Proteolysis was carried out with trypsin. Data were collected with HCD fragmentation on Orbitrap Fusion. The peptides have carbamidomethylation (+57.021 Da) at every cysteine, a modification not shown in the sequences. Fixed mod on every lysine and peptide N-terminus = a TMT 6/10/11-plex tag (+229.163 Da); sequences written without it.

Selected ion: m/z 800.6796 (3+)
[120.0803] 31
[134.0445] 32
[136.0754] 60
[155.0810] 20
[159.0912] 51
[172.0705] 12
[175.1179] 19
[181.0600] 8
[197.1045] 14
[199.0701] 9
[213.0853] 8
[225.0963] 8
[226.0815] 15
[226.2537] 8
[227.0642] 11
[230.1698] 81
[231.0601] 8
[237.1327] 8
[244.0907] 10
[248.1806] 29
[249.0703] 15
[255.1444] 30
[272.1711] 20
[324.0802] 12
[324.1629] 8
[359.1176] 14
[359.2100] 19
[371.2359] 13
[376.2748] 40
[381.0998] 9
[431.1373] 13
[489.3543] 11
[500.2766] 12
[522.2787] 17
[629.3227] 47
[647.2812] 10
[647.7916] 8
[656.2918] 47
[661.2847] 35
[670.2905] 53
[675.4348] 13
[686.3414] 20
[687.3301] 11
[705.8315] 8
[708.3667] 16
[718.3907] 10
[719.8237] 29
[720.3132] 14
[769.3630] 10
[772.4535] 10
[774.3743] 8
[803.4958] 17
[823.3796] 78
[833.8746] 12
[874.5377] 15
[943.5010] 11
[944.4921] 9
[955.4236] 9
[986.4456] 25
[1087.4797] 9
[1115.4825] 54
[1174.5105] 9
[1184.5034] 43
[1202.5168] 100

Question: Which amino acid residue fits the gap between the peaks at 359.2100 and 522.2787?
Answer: With a residue mass of 163.0633, tyrosine (Y) matches the gap of 163.0687.

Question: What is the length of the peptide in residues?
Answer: The peptide has 17 residues.

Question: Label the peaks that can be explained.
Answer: 134.0445 -> y1; 136.0754 -> imm Y; 159.0912 -> imm W; 172.0705 -> int(GN); 197.1045 -> int(SH-CO); 225.0963 -> int(SH); 230.1698 -> tag ion; 231.0601 -> y2-H2O; 237.1327 -> int(HV); 244.0907 -> int(QD); 249.0703 -> y2; 324.1629 -> int(SHV); 359.1176 -> y3-H2O; 359.2100 -> b1; 522.2787 -> b2; 661.2847 -> b8-H2O++; 670.2905 -> b8++; 719.8237 -> b9++; 769.3630 -> b10++; 823.3796 -> b4; 833.8746 -> b11++; 955.4236 -> b13++; 986.4456 -> b5; 1115.4825 -> b6; 1184.5034 -> b7-H2O; 1202.5168 -> b7

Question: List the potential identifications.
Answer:
#1 EYWDYESHVVEWGNQDD | firm

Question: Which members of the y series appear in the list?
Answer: y1 and y2.

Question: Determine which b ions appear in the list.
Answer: b1, b2, b4, b5, b6, b7, b8, b9, b10, b11 and b13.

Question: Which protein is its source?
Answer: Casein kinase II subunit alpha (CSNK2A1, P68400), residues 22 to 38; it is shared, with other genes numbering 1.

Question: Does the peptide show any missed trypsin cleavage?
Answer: No missed cleavages.